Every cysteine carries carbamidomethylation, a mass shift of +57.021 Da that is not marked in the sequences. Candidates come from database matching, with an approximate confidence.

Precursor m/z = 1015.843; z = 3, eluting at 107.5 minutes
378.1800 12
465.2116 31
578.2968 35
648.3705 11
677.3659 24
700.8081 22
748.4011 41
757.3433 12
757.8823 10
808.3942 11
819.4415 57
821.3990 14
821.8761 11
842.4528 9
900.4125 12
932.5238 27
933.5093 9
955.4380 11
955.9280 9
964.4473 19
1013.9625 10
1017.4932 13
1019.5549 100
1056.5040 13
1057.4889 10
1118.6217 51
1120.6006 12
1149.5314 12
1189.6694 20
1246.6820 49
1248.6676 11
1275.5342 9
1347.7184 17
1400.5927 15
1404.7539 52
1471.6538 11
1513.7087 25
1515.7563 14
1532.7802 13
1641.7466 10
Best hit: YKDKICTFNDDIQGTGAVSLAAVLSCAK (0.99)
Elemental formula: C131H213N35O44S2 | Theoretical neutral mass: 3044.4947 Da | Share of listed intensity explained: 86% | Cleavages seen: 18 of 27 | Source protein: Malate dehydrogenase (BATR1942_12745, A0ABM5M063) | Protein positions: 263-290 | Residues whose order the peaks leave open: Y1-I5, T7-F8, N9-D11, C26-K28
Identified fragments: 378.1800 (y3), 465.2116 (y4), 578.2968 (y5), 648.3705 (b5), 677.3659 (y6), 700.8081 (b11^2), 748.4011 (y7), 757.3433 (b12^2), 808.3942 (b6), 819.4415 (y8), 900.4125 (b15^2), 932.5238 (y9), 955.4380 (b17-H2O^2), 955.9280 (b17-NH3^2), 964.4473 (b17^2), 1013.9625 (b18^2), 1019.5549 (y10), 1056.5040 (b8), 1057.4889 (b19^2), 1118.6217 (y11), 1189.6694 (y12), 1246.6820 (y13), 1347.7184 (y14), 1400.5927 (b11), 1404.7539 (y15), 1513.7087 (b12), 1515.7563 (y16-NH3), 1532.7802 (y16), 1641.7466 (b13)

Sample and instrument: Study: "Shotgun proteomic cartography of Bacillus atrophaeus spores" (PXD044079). The sample comes from Bacillus atrophaeus ATCC 9372. Conditions of this sample: strain: ATCC 9372; material: spores; extract: SDS-PAGE single band, trypsin digest. Protease: trypsin. The instrument used was Q Exactive HF.